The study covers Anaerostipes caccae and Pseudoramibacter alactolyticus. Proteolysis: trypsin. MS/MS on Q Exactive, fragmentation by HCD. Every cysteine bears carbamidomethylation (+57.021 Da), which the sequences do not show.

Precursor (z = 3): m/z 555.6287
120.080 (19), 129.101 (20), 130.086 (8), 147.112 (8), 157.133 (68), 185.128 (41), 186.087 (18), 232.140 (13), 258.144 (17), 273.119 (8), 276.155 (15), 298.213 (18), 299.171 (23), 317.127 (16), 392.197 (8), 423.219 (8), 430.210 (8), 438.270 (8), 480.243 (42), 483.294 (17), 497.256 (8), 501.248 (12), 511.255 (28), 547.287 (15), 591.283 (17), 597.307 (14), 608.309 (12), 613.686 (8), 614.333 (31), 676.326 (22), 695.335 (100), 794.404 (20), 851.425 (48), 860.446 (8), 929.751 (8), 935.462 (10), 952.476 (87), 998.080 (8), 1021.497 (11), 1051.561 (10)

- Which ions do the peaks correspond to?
  147.112  y1 +K
276.155  y2 +E
423.219  y3 +F
480.243  y4 +G
608.309  y5 +Q
695.335  y6 +S
794.404  y7 +V
851.425  y8 +G
952.476  y9 +T
185.128  b2 +AL
298.213  b3 +I
483.294  b5 +AN
614.333  b6 +M
129.101  y1-H2O
130.086  y1-NH3
258.144  y2-H2O
591.283  y5-NH3
597.307  b6-NH3
157.133  a2
186.087  internal AN
273.119  internal SQG
299.171  internal IAN
317.127  internal ANM
430.210  internal IANM
120.080  imm(F)

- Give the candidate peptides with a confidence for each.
  1. ALIANMVTGVSQGFEK	0.99

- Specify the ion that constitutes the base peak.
  The peak at m/z 695.335 comes from y6, that is, the last 6 residues (SQGFEK), charge 1+.

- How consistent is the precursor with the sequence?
  The deviation from the calculated m/z of 555.6274 is +2.4 ppm.

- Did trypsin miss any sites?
  Missed cleavages: none.

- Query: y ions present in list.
  y1, y2, y3, y4, y5, y6, y7, y8 and y9.